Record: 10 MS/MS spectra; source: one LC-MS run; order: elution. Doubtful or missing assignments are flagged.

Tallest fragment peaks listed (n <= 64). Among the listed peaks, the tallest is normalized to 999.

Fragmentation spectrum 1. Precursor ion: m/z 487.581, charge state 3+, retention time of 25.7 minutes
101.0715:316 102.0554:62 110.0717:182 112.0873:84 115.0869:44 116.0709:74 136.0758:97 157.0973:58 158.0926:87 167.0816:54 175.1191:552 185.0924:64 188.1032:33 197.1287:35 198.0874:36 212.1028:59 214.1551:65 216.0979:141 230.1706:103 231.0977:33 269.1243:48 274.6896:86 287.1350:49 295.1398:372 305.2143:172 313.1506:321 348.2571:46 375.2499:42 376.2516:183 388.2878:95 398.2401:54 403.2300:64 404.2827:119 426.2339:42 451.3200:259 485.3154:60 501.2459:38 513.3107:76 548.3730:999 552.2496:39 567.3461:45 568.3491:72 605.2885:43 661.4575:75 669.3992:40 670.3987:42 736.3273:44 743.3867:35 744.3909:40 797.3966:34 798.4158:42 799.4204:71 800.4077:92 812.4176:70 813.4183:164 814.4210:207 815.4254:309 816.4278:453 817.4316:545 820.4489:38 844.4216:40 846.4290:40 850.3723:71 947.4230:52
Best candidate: [TMTpro]-AHPNMSDVER as its M+1 isotope
Estimated confidence: high
Could also be: none
Peaks accounted for: immonium E (102.0554), immonium H (110.0717), immonium R-NH3 (112.0873), y1-NH3 (158.0926), y1 (175.1191), y2-NH3 (287.1350), whole tag (305.2143), a1 (348.2571), b1 (376.2516), y3 (403.2300), a2 (485.3154), b2 (513.3107), y5 (605.2885), y6 (736.3273), y7 (850.3723), y8 (947.4230)

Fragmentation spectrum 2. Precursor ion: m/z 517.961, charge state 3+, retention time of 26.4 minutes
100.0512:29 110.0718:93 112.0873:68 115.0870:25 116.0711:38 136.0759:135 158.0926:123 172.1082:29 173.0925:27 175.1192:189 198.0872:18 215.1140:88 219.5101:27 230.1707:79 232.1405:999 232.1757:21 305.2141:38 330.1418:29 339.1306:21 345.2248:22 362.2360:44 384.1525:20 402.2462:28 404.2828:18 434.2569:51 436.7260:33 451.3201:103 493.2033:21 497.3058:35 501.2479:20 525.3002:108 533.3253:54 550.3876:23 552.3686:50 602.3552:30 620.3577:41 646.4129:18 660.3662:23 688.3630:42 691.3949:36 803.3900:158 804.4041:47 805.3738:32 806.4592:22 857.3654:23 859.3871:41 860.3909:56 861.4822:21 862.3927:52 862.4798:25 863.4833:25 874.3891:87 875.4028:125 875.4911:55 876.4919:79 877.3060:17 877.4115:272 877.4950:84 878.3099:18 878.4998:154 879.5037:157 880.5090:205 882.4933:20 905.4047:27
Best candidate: [TMTpro]-EVSHDEVK[TMTpro] as its M+1 isotope
Estimated confidence: fairly high
Could also be: none
Peaks accounted for: immonium H (110.0718), whole tag (305.2141), b1 (434.2569), b5(2+) (436.7260), y1 (451.3201), b6(2+) (501.2479), b2 (533.3253), y2 (550.3876), b3 (620.3577)

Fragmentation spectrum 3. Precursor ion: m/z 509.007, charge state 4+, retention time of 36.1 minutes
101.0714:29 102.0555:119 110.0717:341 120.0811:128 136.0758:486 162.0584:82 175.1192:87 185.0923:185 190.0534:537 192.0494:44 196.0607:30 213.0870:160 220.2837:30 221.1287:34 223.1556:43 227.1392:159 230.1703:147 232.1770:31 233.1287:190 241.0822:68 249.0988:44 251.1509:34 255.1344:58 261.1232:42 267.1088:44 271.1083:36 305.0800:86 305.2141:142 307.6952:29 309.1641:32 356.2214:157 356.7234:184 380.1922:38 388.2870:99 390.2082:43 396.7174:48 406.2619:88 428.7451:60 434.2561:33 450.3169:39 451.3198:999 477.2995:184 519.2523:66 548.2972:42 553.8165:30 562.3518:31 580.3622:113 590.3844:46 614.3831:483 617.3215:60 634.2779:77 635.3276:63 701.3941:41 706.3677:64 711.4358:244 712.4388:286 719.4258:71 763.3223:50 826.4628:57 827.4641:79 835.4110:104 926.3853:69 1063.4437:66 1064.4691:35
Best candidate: [TMTpro]-TAIEHIHYEDENTR as its M+1 isotope
Estimated confidence: high
Could also be: none
Peaks accounted for: immonium E (102.0555), immonium H (110.0717), immonium Y (136.0758), y1 (175.1192), whole tag (305.2141), IEH internal (380.1922), y3 (390.2082), b1 (406.2619), b5(2+) (428.7451), b2 (477.2995), y4 (519.2523), b7(2+) (553.8165), b3 (590.3844), y5 (634.2779), b4 (719.4258), y6 (763.3223), y7 (926.3853), y8 (1063.4437)

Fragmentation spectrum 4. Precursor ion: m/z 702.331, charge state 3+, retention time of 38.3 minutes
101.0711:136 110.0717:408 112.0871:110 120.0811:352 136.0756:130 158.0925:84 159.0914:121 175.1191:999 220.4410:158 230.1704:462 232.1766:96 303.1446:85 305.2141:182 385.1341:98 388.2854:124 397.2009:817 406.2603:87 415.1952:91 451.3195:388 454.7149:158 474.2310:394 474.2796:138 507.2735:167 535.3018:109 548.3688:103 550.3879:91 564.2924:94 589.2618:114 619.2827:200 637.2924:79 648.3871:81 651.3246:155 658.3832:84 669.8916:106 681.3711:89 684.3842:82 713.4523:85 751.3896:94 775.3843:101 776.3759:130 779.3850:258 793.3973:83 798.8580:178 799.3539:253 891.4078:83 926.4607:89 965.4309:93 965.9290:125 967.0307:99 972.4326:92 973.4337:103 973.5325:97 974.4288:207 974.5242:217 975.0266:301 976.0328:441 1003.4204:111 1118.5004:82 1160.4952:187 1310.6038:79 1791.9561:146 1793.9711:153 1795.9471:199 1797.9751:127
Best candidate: [TMTpro]-SDGSQFPGDDYRPSDR as its M+2 isotope
Estimated confidence: high
Could also be: none
Peaks accounted for: immonium Q (101.0711), immonium R-NH3 (112.0871), immonium F (120.0811), immonium Y (136.0756), y1-NH3 (158.0925), y1 (175.1191), whole tag (305.2141), PGDD internal (385.1341), y6(2+) (397.2009), y7(2+) (454.7149), y4 (474.2310), b2 (507.2735), b3 (564.2924), y10(2+) (589.2618), b4 (651.3246), a5 (751.3896), y6-H2O (775.3843), y6-NH3 (776.3759), b5 (779.3850), y6 (793.3973), y14(2+) (798.8580), y14(2+) 13C (799.3539), y7-NH3 (891.4078), b6 (926.4607), y10-NH3 (1160.4952)

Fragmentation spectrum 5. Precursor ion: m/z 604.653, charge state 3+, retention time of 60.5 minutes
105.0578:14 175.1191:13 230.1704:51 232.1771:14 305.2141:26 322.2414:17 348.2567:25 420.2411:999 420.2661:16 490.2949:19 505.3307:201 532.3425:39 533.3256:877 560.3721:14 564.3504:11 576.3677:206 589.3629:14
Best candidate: [TMTpro]-GQVM[Oxidation]DTLAEIQER as its M+2 isotope
Estimated confidence: low
Could also be: none
Peaks accounted for: y1 (175.1191), whole tag (305.2141), b2 (490.2949), b3 (589.3629)

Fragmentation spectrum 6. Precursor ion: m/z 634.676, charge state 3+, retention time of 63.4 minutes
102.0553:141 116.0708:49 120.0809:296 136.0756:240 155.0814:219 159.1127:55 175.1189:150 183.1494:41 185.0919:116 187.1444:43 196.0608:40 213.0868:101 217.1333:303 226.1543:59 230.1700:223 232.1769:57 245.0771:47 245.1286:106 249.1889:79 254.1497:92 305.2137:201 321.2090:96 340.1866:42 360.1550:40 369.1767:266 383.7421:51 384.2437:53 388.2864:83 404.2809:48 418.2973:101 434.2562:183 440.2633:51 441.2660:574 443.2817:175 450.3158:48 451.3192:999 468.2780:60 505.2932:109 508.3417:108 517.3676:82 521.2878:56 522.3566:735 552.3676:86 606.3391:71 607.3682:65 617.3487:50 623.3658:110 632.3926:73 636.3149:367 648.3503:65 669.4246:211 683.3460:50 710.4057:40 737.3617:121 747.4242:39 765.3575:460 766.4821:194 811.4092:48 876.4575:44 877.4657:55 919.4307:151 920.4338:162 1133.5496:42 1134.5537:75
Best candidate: [TMTpro]-ESDEPGVDPFAK[TMTpro] as its M+3 isotope
Estimated confidence: high
Could also be: none
Peaks accounted for: immonium E (102.0553), immonium F (120.0809), PG internal (155.0814), DP-CO internal (185.0919), DP internal (213.0868), PF-CO internal (217.1333), DE internal (245.0771), PF internal (245.1286), PGV internal (254.1497), whole tag (305.2137), DPF internal (360.1550), PGVD internal (369.1767), y4(2+) (383.7421), y4(2+) 13C (384.2437), b1 (434.2562), y1 (451.3192), b2 (521.2878), y2 (522.3566), b3 (636.3149), y3 (669.4246), a4 (737.3617), b4 (765.3575), y4 (766.4821), b6 (919.4307), b6 13C (920.4338)

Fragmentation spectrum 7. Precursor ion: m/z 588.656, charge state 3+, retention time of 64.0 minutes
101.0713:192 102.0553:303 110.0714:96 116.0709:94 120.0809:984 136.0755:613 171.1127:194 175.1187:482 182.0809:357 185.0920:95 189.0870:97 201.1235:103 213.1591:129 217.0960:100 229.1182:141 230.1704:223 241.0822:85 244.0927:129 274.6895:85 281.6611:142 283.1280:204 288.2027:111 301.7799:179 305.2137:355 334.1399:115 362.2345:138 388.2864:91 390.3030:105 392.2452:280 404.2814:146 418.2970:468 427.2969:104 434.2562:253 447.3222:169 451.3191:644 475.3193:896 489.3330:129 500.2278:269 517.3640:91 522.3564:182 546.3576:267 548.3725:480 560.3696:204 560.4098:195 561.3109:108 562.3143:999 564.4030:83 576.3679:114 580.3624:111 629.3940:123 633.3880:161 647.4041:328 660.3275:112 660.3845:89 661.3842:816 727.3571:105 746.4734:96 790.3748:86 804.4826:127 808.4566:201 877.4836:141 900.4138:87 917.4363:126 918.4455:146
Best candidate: [TMTpro]-LQTVVQENEELR as its M+2 isotope
Estimated confidence: medium
Could also be: [TMTpro]-LQTVVQ[Deamidated]ENEELR as its M+1 isotope (very low)
Either deamidation, or the instrument picked a heavier isotope.
Peaks accounted for for the leading candidate: immonium Q (101.0713), immonium E (102.0553), y1 (175.1187), y2 (288.2027), whole tag (305.2137), a1 (390.3030), b1 (418.2970), b2 (546.3576), b3-H2O (629.3940), b3 (647.4041), y5 (660.3275), b4 (746.4734), y7-NH3 (900.4138), y7 (917.4363), y7 13C (918.4455)

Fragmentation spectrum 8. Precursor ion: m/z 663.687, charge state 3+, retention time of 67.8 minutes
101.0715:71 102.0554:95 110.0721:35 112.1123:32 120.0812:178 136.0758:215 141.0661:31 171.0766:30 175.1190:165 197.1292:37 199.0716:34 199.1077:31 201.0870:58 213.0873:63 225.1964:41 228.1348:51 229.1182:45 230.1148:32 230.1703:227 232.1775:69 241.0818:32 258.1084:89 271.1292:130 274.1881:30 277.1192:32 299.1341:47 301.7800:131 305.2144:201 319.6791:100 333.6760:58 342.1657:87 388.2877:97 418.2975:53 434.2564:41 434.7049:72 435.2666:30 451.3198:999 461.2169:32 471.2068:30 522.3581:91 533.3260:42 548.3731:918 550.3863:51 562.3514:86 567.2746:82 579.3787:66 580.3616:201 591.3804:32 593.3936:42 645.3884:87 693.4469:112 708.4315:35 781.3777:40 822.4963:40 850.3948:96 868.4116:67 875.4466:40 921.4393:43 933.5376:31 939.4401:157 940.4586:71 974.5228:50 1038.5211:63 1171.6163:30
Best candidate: [TMTpro]-M[Oxidation]DVDSAVQELEK[TMTpro] as its M+1 isotope
Estimated confidence: high
Could also be: none
Peaks accounted for: immonium Q (101.0715), immonium E (102.0554), whole tag (305.2144), y1 (451.3198), y2-H2O (562.3514), b2 (567.2746), y2 (580.3616), y3 (693.4469), b4 (781.3777), y4 (822.4963), b5-H2O (850.3948), b5 (868.4116), b6-CH4SO (875.4466), b6-H2O (921.4393), y5-NH3 (933.5376), b6 (939.4401), b7 (1038.5211)

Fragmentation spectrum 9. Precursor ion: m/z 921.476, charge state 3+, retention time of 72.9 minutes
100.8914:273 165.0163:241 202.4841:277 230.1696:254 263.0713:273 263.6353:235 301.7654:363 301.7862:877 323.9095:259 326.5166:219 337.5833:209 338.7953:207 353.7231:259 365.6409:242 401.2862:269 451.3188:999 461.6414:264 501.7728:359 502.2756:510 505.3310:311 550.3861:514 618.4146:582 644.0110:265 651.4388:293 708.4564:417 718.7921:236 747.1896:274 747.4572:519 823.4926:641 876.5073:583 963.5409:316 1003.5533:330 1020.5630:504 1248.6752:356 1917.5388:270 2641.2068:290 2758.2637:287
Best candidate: [TMTpro]-SIIEESGVEAIDM[Oxidation]QDDGTVK[TMTpro] as its M+2 isotope
Estimated confidence: high
Could also be: none
Peaks accounted for: DM[Oxidation] internal (263.0713), y1 (451.3188), b2 (505.3310), y2 (550.3861), b3 (618.4146), y3 (651.4388), y4 (708.4564), b4 (747.4572), y5 (823.4926), b5 (876.5073), b6 (963.5409), b7 (1020.5630), b9 (1248.6752)

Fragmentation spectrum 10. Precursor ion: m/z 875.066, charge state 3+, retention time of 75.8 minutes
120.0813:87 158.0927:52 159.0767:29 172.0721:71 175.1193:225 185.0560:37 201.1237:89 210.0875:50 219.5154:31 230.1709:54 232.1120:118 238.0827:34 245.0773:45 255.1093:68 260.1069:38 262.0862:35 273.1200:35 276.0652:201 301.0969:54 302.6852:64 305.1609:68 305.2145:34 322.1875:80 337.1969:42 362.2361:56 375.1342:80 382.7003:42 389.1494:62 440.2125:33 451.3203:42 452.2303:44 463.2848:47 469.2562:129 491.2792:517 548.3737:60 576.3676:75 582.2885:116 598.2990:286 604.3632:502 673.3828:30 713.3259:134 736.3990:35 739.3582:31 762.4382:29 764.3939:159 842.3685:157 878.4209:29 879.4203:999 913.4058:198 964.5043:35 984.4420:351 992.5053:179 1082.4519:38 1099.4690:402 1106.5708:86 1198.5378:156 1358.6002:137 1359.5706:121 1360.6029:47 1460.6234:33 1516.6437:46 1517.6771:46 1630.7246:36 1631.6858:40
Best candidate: [TMTpro]-GEIC[Carbamidomethyl]DINGTC[Carbamidomethyl]VDAAEDEFFR as its M+1 isotope
Estimated confidence: high
Could also be: none
Peaks accounted for: immonium F (120.0813), y1-NH3 (158.0927), GT internal (159.0767), NG internal (172.0721), y1 (175.1193), C[Carbamidomethyl]V-CO internal (232.1120), ED internal (245.0773), NGT-H2O internal (255.1093), C[Carbamidomethyl]V internal (260.1069), TC[Carbamidomethyl] internal (262.0862), NGT internal (273.1200), C[Carbamidomethyl]D internal (276.0652), y2-NH3 (305.1609), whole tag (305.2145), y2 (322.1875), b1 (362.2361), C[Carbamidomethyl]VD internal (375.1342), IC[Carbamidomethyl]D internal (389.1494), y3-NH3 (452.2303), a2 (463.2848), y3 (469.2562), b2 (491.2792), a3 (576.3676), y4 (598.2990), b3 (604.3632), y5 (713.3259), a4 (736.3990), b4 (764.3939), y6 (842.3685), b5 (879.4203), y7 (913.4058), a6 (964.5043), y8 (984.4420), b6 (992.5053), y9-NH3 (1082.4519), y9 (1099.4690), y10 (1198.5378), y13 (1516.6437)

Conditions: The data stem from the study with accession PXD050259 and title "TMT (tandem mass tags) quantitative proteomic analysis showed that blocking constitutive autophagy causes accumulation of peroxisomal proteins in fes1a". organism=Arabidopsis thaliana. Sample conditions: material: seedlings; medium: MS solid medium. Peptides were produced with trypsin as the protease. Fragment spectra were generated by HCD and measured on Q Exactive HF.